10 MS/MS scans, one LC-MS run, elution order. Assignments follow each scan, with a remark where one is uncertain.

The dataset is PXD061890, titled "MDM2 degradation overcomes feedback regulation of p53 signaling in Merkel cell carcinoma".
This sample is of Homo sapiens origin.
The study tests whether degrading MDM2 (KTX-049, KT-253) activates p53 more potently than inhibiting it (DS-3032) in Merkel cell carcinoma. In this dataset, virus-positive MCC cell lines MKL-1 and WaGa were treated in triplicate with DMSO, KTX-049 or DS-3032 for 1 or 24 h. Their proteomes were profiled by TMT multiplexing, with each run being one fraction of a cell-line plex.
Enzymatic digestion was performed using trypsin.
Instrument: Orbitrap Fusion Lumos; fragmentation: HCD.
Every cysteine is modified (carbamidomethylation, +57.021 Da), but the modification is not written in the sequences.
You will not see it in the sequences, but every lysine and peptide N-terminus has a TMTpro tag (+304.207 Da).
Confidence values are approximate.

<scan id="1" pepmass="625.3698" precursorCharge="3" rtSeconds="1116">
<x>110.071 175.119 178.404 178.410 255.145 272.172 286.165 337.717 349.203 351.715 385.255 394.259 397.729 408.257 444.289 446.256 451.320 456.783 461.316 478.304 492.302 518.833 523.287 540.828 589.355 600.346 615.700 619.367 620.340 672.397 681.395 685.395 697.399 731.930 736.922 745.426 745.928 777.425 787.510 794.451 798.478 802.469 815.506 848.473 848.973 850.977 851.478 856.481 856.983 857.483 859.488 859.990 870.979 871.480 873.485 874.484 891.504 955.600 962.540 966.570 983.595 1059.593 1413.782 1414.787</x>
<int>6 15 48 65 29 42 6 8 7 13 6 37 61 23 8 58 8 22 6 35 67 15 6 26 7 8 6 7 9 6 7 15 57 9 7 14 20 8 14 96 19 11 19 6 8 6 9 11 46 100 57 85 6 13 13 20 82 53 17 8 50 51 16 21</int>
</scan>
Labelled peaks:
y1	175.119
y2	272.172
y3	385.255
y5	600.346
y6	697.399
y6++	349.203
y7	794.451
y7++	397.729
y8	891.504
y8++	446.256
y9	962.540
y10	1059.593
y14	1413.782
b1	461.316
b4++	351.715
b5	815.506
b5++	408.257
b6++	456.783
b7	983.595
b7++	492.302
b8++	540.828
b9++	589.355
b11++	681.395
b12++	745.426
y2-NH3	255.145
y7-NH3	777.425
y8-H2O	873.485
y8-NH3	874.484
b4-NH3	685.395
b5-NH3	798.478
b7-NH3	966.570
b11-H2O++	672.397
a5	787.510
a7	955.600
prec-H2O+++	619.367
int. PPSQL	523.287
int. PPPSQL	620.340
b12++ isotope	745.928
y14 isotope	1414.787
ID: RPGSLPAPPPSQLPR (99%)
Elemental formula: C78[13C]7H141N23[15N]2O22
From protein: Homeobox protein cut-like 1 (CUX1, P39880)
Position in protein: 422-436
Precursor neutral mass: 1873.088 Da

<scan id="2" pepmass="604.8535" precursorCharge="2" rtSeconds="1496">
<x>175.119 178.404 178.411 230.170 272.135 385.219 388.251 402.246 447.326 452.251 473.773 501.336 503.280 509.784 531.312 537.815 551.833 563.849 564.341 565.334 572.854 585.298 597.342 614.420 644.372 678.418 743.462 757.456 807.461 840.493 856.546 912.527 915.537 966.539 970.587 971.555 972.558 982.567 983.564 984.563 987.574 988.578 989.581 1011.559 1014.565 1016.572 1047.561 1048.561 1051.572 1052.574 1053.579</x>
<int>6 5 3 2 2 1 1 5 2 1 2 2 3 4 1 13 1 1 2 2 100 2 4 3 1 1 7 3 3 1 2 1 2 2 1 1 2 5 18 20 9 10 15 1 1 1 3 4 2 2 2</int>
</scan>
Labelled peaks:
y1	175.119
y3	402.246
y5	644.372
y6	757.456
b1	452.251
b2	565.334
b3	678.418
b4	807.461
y2-NH3	272.135
y3-NH3	385.219
b2-CH4SO	501.336
b3-CH4SO	614.420
b4-CH4SO	743.462
b5-CH4SO	856.546
b6-CH4SO	970.587
b6-H2O	1016.572
prec-CH4SO++	572.854
ID: M[Oxidation]LLEINR (90%)
Elemental formula: C46[13C]7H94N12[15N]2O15S
From protein: IQ calmodulin-binding motif-containing protein 1 (IQCB1, Q15051)
Position in protein: 335-341
Precursor neutral mass: 1207.692 Da

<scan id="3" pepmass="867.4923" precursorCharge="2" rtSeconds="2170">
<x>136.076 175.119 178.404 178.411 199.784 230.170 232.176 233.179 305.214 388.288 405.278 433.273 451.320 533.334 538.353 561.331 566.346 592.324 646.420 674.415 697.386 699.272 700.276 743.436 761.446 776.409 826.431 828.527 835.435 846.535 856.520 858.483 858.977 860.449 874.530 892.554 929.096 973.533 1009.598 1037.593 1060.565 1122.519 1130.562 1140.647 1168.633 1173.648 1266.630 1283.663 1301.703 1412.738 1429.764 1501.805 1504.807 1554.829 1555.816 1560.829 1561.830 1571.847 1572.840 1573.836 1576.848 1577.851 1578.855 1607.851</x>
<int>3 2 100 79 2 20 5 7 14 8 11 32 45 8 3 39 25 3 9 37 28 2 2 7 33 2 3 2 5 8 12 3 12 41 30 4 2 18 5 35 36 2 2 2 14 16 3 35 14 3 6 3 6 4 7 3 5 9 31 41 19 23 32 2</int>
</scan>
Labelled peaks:
y1	451.320
y2	566.346
y3	697.386
y4	860.449
y5	973.533
y6	1060.565
y7	1173.648
y8	1301.703
b1	433.273
b2	561.331
b3	674.415
b4	761.446
b5	874.530
b6	1037.593
b7	1168.633
b8	1283.663
b4-H2O	743.436
b5-H2O	856.520
b8-NH3	1266.630
a1	405.278
a2	533.334
a3	646.420
a5	846.535
a6	1009.598
prec-H2O++	858.483
prec-NH3++	858.977
immonium Y	136.076
intact tag	305.214
ID: QQLSLYMDK (99%)
Elemental formula: C65[13C]14H130N14[15N]4O22S
From protein: Gamma-taxilin (TXLNG, Q9NUQ3)
Position in protein: 352-360
Precursor neutral mass: 1732.970 Da

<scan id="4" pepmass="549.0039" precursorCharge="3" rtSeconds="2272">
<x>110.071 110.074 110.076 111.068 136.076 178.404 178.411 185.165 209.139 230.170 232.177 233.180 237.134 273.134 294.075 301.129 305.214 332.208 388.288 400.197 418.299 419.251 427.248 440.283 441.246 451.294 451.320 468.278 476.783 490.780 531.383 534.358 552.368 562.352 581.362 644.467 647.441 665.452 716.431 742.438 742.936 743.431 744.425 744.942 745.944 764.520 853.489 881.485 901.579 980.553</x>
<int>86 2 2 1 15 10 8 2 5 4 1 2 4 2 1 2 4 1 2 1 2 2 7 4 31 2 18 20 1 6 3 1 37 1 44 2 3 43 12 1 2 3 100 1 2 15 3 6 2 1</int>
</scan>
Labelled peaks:
y1	451.320
y2	552.368
y3	665.452
y4	764.520
y5	901.579
y5++	451.294
b1	468.278
b2	581.362
b3	744.425
b4	881.485
b4++	441.246
b5	980.553
b5++	490.780
y2-H2O	534.358
y3-H2O	647.441
a1	440.283
a3	716.431
a4	853.489
int. HV-CO	209.139
int. HV	237.134
int. YH-CO	273.134
int. YH	301.129
int. YHV	400.197
immonium H	110.071
immonium Y	136.076
intact tag	305.214
ID: YLYHVLTK (65%); else YIYHVLTK (35%)
I/L variants: identical fragment masses.
Precursor neutral mass: 1643.990 Da

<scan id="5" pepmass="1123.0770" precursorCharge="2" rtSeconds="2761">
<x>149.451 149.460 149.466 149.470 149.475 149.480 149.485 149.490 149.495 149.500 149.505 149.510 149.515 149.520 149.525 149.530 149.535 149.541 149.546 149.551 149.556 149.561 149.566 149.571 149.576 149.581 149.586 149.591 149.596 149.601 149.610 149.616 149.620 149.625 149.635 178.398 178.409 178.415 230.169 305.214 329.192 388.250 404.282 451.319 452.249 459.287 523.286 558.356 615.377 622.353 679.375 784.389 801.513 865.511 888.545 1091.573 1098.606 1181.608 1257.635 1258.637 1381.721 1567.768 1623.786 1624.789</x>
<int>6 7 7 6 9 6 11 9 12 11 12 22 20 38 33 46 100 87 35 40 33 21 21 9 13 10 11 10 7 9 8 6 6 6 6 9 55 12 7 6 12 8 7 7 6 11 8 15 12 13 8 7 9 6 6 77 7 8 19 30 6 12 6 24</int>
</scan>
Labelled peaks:
y3	329.192
y12	1257.635
y16	1623.786
b1	452.249
b2	523.286
b3	622.353
b4	679.375
b2-CH4SO	459.287
b3-CH4SO	558.356
b4-CH4SO	615.377
intact tag	305.214
y12 isotope	1258.637
ID: M[Oxidation]AVGPPDCPVGGPLTFPGR (90%)
Elemental formula: C93[13C]7H158N24[15N]2O28S2
From protein: INO80 complex subunit E (INO80E, Q8NBZ0)
Position in protein: 172-190
Precursor neutral mass: 2244.139 Da

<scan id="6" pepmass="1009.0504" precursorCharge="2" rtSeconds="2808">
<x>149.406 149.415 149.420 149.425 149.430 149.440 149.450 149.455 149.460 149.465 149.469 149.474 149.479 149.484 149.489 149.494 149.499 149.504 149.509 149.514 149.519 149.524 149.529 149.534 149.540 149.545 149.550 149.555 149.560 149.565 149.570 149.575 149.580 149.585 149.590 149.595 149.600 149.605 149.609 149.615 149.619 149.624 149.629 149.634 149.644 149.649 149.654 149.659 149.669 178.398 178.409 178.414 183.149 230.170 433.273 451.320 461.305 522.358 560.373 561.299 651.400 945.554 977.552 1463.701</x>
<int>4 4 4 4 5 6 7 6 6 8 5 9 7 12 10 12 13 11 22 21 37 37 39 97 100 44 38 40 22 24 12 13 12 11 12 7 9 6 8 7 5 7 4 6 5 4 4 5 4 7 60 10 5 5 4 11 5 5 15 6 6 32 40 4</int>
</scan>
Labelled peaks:
y1	451.320
y2	522.358
y3	651.400
b2	433.273
ID: GALEM[Oxidation]VQM[Oxidation]AVEAK (90%)
Elemental formula: C74[13C]14H151N17[15N]4O27S2
From protein: Trafficking protein particle complex subunit 3 (TRAPPC3, O43617)
Position in protein: 137-149
Precursor neutral mass: 2016.086 Da

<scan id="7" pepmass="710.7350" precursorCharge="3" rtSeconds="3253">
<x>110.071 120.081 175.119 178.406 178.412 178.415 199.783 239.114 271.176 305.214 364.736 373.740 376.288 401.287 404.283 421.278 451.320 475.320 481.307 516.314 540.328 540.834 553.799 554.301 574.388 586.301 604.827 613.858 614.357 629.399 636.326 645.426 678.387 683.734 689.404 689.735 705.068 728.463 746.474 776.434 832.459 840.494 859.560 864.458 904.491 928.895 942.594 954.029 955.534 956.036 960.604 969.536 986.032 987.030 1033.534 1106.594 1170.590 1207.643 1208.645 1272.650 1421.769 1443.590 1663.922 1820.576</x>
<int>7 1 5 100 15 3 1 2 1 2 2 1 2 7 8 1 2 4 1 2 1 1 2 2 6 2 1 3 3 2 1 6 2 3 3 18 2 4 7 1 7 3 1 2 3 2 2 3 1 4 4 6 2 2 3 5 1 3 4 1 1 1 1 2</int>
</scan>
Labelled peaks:
y1	175.119
y3	401.287
y4	516.314
y5	629.399
y6	776.434
y7	904.491
y8	1033.534
y9	1170.590
y10++	636.326
b1	404.283
b2	475.320
b3	574.388
b4	645.426
b5	746.474
b6	859.560
b7	960.604
b9++	613.858
y2-NH3	271.176
y7-CH4SO	840.494
y9-CH4SO	1106.594
y10-CH4SO	1207.643
y12-CH4SO	1421.769
b5-H2O	728.463
b7-H2O	942.594
b8-H2O++	540.328
b15-H2O++	969.536
a1	376.288
prec-CH4SO+++	689.404
immonium H	110.071
intact tag	305.214
b8-H2O++ isotope	540.834
b9++ isotope	614.357
y10-CH4SO isotope	1208.645
ID: VAVATLTHEQM[Oxidation]IDLLR (99%)
Elemental formula: C87[13C]7H161N23[15N]2O28S
From protein: Signal-induced proliferation-associated 1-like protein 2 (SIPA1L2, Q9P2F8)
Position in protein: 997-1012
Precursor neutral mass: 2129.183 Da

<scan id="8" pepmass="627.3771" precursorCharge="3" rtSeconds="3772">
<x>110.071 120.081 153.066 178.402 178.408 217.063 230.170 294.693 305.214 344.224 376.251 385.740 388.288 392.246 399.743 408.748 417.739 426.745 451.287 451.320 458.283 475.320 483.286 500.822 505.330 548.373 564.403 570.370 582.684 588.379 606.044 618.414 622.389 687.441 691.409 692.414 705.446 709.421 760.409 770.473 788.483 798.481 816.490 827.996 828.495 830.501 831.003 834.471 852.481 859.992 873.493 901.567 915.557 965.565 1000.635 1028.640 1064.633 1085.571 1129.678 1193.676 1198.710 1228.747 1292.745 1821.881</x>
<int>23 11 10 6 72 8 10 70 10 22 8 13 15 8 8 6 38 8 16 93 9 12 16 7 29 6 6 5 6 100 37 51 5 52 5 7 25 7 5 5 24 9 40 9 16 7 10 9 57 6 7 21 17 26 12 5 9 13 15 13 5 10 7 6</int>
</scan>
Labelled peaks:
y1	451.320
y2	588.379
y2++	294.693
y3	687.441
y3++	344.224
y4	816.490
y4++	408.748
y5	915.557
y5++	458.283
y6	1028.640
b1	392.246
b2	505.330
b3	618.414
b4	705.446
b5	852.481
b6	965.565
b7	1064.633
b8	1193.676
b9	1292.745
y2-H2O	570.370
y4-H2O	798.481
y4-H2O++	399.743
y8-CH4SO	1198.710
b5-CH4SO	788.483
b5-H2O	834.471
b6-CH4SO	901.567
b7-CH4SO	1000.635
b8-CH4SO	1129.678
b9-CH4SO	1228.747
prec-CH4SO+++	606.044
immonium H	110.071
intact tag	305.214
ID: SLLSM[Oxidation]LVEVHK (99%)
Elemental formula: C72[13C]14H148N16[15N]4O23S
From protein: Carboxypeptidase D (CPD, O75976)
Position in protein: 1203-1213
Precursor neutral mass: 1879.109 Da

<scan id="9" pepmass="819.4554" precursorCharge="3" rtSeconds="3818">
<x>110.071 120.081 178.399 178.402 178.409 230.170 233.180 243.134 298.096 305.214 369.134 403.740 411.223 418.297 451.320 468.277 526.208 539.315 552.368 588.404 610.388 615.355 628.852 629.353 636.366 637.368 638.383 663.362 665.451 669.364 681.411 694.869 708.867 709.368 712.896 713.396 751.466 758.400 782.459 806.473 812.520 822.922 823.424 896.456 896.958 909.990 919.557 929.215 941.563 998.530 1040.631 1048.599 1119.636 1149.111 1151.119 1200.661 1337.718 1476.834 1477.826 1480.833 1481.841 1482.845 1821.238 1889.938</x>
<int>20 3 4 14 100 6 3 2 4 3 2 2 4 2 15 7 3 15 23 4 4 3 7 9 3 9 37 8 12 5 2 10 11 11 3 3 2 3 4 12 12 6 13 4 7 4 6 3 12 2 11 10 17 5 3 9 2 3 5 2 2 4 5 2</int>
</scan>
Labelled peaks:
y1	451.320
y2	552.368
y3	665.451
y4	812.520
y5	941.563
y6	1040.631
y7	1200.661
y8	1337.718
y8++	669.364
y13++	909.990
b1	468.277
b2	539.315
b3	638.383
b5	806.473
b6	919.557
b7	1048.599
b8	1119.636
b9++	628.852
b10++	708.867
b11++	758.400
b12++	822.922
b13++	896.456
a3	610.388
int. LE	243.134
int. HC	298.096
int. AHC	369.134
int. PALE	411.223
int. HCVE	526.208
immonium H	110.071
immonium F	120.081
intact tag	305.214
b9++ isotope	629.353
b10++ isotope	709.368
b13++ isotope	896.958
ID: YAVPALEAHCVEFLTK (99%)
Elemental formula: C101[13C]14H180N22[15N]4O30S
From protein: BTB/POZ domain-containing protein 1 (BTBD1, Q9H0C5)
Position in protein: 158-173
Precursor neutral mass: 2455.344 Da

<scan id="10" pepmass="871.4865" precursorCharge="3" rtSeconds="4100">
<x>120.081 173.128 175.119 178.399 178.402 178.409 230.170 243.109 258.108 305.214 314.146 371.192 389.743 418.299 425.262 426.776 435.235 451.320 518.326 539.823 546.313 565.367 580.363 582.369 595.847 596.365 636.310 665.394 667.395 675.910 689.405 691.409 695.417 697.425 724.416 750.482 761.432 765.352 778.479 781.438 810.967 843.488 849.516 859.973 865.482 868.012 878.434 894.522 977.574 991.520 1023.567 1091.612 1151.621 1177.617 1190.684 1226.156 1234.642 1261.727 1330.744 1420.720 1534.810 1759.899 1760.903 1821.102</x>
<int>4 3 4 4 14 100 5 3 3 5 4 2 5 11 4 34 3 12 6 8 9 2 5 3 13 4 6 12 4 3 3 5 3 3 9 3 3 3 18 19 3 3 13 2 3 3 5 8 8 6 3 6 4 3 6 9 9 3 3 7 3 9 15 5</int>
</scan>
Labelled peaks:
y1	451.320
y2	580.363
y3	667.395
y4	724.416
y5	781.438
y6	894.522
y7	1023.567
y8	1151.621
y12++	761.432
b2	518.326
b3	665.394
b4	778.479
b5	849.516
b6	977.574
b7	1091.612
b8	1190.684
b9	1261.727
b10-H2O	1330.744
a4	750.482
prec-H2O+++	865.482
int. AQN	314.146
int. LQE	371.192
immonium F	120.081
intact tag	305.214
ID: NVFIAQNVASLQELGGSEK (99%)
Elemental formula: C103[13C]14H192N26[15N]4O36
From protein: E3 ubiquitin-protein ligase UBR4 (UBR4, Q5T4S7)
Position in protein: 237-255
Precursor neutral mass: 2611.438 Da
Another precursor seems to contribute: KDPELWGSVLLESNPYR, charge 3, m/z 871.15; its peaks: y1 175.119, y3 435.235, y5 636.310, y6 765.352, y7 878.434, y8 991.520, y10 1177.617, y11 1234.642, y12 1420.720, y15 1759.899